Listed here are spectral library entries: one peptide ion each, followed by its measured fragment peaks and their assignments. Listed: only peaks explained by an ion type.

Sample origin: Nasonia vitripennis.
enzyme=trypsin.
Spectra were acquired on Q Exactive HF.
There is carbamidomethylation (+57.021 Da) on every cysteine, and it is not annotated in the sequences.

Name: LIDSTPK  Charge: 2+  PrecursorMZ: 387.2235
60.045:5 Imm-S,70.066:12 Imm-P
74.060:5 Imm-T,84.081:18 Imm-K-NH3
86.097:100 Imm-L/I,88.040:1 Imm-D
129.102:38 y(1)-H2O+,130.087:7 y(1)-NH3+
147.113:14 y(1)+,199.180:33 a(2)+
226.154:4 y(2)-H2O+,227.175:4 b(2)+
244.165:24 y(2)+,345.216:4 y(3)+
432.243:5 y(4)+,547.272:17 y(5)+
660.354:4 y(6)+
Posterior probability: 0.95

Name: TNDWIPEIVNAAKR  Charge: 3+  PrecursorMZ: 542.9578
159.091:16 Imm-W,175.118:23 y(1)+
199.071:6 b(2)-NH3+,216.098:16 b(2)+
314.097:5 b(3)-NH3+,331.123:20 b(3)+
340.185:10 int IPE,386.246:6 y(7)++
416.156:8 int NDW,445.286:6 y(4)+
489.212:5 a(4)+,490.779:3 y(9)-NH3++
499.292:100 y(9)++,500.178:6 b(4)-NH3+
517.204:6 b(4)+,555.834:16 y(10)++
559.331:23 y(5)+,658.400:24 y(6)+
771.483:22 y(7)+,900.523:12 y(8)+
997.577:57 y(9)+
Posterior probability: 0.99

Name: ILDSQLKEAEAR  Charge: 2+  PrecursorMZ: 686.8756
101.071:19 Imm-Q,175.119:46 y(1)+
199.180:100 a(2)+,216.098:12 int SQ
227.175:70 b(2)+,246.156:85 y(2)+
313.115:5 int DSQ-H2O,329.181:7 int SQL
331.123:14 int DSQ,342.201:19 b(3)+
429.238:6 b(4)+,444.206:17 int LDSQ
446.233:30 y(4)+,516.277:68 y(9)++
539.282:14 b(5)-H2O+,557.294:22 b(5)+
564.790:5 y(10)-H2O++,573.788:75 y(10)++
575.277:51 y(5)+,630.333:69 y(11)++
653.342:6 b(6)-NH3+,670.367:13 b(6)+
677.868:23 precursor-H2O++,678.358:42 precursor-NH3++
703.372:76 y(6)+,816.456:61 y(7)+
927.500:14 b(8)+,944.512:16 y(8)+
1031.550:35 y(9)+,1127.574:15 b(10)+
1129.555:17 y(10)-NH3+,1146.576:89 y(10)+
1259.654:5 y(11)+
Posterior probability: 0.99

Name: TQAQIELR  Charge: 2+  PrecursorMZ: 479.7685
74.060:11 a(1)+,84.045:18 Imm-E-H2O
86.097:100 Imm-L/I,101.071:16 Imm-Q
102.055:16 Imm-E,129.113:1 Imm-R
175.119:12 y(1)+,230.113:8 b(2)+
288.201:4 y(2)+,417.243:2 y(3)+
420.241:2 y(7)-H2O++,530.327:3 y(4)+
658.388:1 y(5)+,729.424:15 y(6)+
Posterior probability: 0.99

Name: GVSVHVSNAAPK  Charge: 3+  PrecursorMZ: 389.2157
84.081:7 Imm-K-NH3,110.071:20 Imm-H
129.102:100 a(2)+,130.086:3 y(1)-NH3+
147.113:12 y(1)+,157.097:12 b(2)+
159.113:12 int VS-CO,187.108:1 int VS
209.139:4 int VH-CO,226.155:5 y(2)-H2O+
237.134:7 int VH,244.165:33 y(2)+
306.156:6 int SVH-H2O,315.202:1 y(3)+
324.166:13 int SVH,344.155:1 int SNAA
412.224:34 y(8)++,423.234:4 int VSVH
461.759:1 y(9)++,505.274:10 y(10)++
587.315:12 y(6)+,686.384:13 y(7)+
823.443:7 y(8)+
Posterior probability: 0.99

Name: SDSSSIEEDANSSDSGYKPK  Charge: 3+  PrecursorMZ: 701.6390
147.112:9 y(1)+,173.127:12 int SI-CO
175.071:71 a(2)+,201.123:11 int SI
203.066:100 b(2)+,226.154:21 y(2)-H2O+
244.165:77 y(2)+,245.076:19 int ED
262.103:7 a(3)+,272.084:27 b(3)-H2O+
290.099:38 b(3)+,356.105:12 int EED-H2O
359.115:23 b(4)-H2O+,372.256:18 y(3)+
374.117:7 int EED,446.150:11 b(5)-H2O+
464.154:8 b(5)+,484.731:7 y(9)++
679.368:34 y(6)+,690.300:26 y(13)-H2O++
699.308:28 y(13)++,754.825:32 y(14)-H2O++
763.834:53 y(14)++,794.393:30 y(7)+
854.880:9 y(16)-H2O++,863.892:40 y(16)++
864.394:52 y(8)-NH3+,881.426:45 y(8)+
898.390:8 y(17)-H2O++,907.415:38 y(17)++
950.919:42 y(18)++,968.470:45 y(9)+
1082.509:43 y(10)+,1153.544:26 y(11)+
1268.566:11 y(12)+,1379.574:11 y(13)-H2O+
1397.602:23 y(13)+,1526.639:21 y(14)+
Posterior probability: 0.99